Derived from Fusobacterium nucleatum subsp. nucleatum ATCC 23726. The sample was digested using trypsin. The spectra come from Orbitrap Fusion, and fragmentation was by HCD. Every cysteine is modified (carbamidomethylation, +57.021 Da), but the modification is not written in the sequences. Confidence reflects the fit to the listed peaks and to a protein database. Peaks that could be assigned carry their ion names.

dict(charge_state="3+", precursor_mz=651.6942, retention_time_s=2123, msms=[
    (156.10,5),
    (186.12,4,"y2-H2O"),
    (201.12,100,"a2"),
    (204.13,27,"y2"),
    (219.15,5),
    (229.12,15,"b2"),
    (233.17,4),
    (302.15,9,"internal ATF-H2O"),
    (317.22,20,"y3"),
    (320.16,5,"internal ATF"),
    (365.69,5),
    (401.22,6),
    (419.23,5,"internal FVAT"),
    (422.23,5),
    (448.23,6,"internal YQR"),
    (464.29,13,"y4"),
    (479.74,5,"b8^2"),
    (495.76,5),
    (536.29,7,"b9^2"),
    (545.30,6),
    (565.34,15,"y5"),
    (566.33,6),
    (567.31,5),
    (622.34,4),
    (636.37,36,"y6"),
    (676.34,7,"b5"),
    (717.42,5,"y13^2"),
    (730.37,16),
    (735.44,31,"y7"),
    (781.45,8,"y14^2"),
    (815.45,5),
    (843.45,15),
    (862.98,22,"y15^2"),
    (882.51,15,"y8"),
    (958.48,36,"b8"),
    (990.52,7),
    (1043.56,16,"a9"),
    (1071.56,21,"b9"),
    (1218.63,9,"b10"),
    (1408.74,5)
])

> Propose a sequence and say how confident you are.
DIYQRPANLFVATFIGK
Confidence in the match: secure, 99%

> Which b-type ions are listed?
b2, b5, b8, b9 and b10.